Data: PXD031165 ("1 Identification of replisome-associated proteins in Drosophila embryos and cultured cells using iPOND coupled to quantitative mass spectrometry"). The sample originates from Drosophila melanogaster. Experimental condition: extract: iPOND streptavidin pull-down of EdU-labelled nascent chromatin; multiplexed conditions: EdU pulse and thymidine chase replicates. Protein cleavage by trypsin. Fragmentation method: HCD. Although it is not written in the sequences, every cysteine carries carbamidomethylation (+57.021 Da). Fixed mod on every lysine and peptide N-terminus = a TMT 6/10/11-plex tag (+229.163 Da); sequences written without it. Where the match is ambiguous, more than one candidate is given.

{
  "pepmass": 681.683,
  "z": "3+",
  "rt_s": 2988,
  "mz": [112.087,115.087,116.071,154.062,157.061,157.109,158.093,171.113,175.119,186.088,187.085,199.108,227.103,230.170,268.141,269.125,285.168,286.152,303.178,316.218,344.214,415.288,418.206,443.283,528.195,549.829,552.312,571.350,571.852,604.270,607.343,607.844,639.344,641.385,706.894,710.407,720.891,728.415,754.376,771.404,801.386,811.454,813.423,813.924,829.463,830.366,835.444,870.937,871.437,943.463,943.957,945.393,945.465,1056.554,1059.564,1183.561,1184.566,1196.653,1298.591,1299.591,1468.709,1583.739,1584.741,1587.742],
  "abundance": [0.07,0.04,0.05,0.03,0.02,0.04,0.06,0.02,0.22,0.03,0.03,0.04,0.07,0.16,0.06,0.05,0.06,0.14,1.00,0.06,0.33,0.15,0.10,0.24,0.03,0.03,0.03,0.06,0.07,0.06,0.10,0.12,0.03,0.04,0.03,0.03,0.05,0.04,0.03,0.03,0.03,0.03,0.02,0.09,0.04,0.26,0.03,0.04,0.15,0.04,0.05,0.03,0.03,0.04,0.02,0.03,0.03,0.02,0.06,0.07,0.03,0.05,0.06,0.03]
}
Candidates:
* NVPTSTLRDPEADDQR, probability 0.99
Chemical formula: C81[13C]4H140N25[15N]O32
Monoisotopic mass: 2042.0232 Da
Explained intensity: 76%
Protein match: Cytochrome b-c1 complex subunit Rieske, mitochondrial (RFeSP, Q9VQ29)
Protein positions: 145-160
Protein's organism: Drosophila melanogaster
Fragment matches: 303.178 is y2, 344.214 is b1, 830.366 is y7, 443.283 is b2, 175.119 is y1, 230.170 is cleaved tag, 415.288 is a2, 286.152 is y2-NH3, 607.844 is b9^2+ isotope, 418.206 is y3, 607.343 is b9^2+, 112.087 is immonium R-NH3, 1299.591 is y11-NH3 isotope, 227.103 is internal PE, 1584.741 is y14-NH3 isotope, 285.168 is y2-H2O, 604.270 is y5, 316.218 is a1, 1298.591 is y11-NH3, 158.093 is y1-NH3, 1583.739 is y14-NH3, 641.385 is b4, 157.109 is y1-H2O, 870.937 is b14^2+, 728.415 is b5, 199.108 is internal PT, 829.463 is b6, 549.829 is b8^2+, 528.195 is internal PEADD, 811.454 is b6-H2O, 710.407 is b5-H2O, 945.393 is y8, 171.113 is internal PT-CO, 1196.653 is b9-NH3, 813.423 is b13^2+